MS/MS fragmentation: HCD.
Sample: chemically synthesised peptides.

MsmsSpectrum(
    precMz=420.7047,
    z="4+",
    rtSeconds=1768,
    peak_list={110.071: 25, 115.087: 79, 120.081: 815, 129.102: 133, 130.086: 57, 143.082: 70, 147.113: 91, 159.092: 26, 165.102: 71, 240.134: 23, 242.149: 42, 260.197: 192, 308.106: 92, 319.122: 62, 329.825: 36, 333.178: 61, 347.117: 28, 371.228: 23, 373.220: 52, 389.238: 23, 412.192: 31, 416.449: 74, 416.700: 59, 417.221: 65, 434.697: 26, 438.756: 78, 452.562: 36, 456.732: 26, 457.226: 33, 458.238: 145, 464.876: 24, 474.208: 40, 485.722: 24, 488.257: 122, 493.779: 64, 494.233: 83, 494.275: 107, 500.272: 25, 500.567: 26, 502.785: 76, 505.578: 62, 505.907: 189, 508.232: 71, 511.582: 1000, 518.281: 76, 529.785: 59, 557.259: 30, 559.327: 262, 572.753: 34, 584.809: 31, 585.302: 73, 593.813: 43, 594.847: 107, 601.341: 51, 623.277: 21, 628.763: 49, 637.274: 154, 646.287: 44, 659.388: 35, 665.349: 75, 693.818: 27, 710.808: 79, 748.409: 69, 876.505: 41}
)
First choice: FC[+57.0215]WQKQHFEEIK
Confidence: almost certain, 99%
Modifications: carbamidomethylation on C2
Chemical formula: C78H110N20O20S
Theoretical neutral mass: 1678.7926 Da
Mass error: -1.7 ppm
Intensity explained: 61%
Backbone bonds with an ion: 9 of 11
Measured neutral mass: 1678.790 Da
Residues the ladder does not order: K5-H7
Peaks accounted for: 147.113 y1+, 260.197 y2+, 389.238 y3+, 518.281 y4+, 665.349 y5+, 333.178 y5++, 529.785 y8++, 593.813 y9++, 458.238 y10+++, 511.582 y11+++, 308.106 b2+, 508.232 b7++, 646.287 b9++, 710.808 b10++, 474.208 b10+++, 129.102 y1-H2O+, 130.086 y1-NH3+, 371.228 y3-H2O+, 500.272 y4-H2O+, 456.732 y7-H2O++, 457.226 y7-NH3++, 584.809 y9-H2O++, 585.302 y9-NH3++, 416.449 precursor-NH3++++, 319.122 int(C[+57.0215]W-CO), 347.117 int(C[+57.0215]W), 110.071 immonium H, 120.081 immonium F, 159.092 immonium W, 416.700 precursor-NH3++++ 13C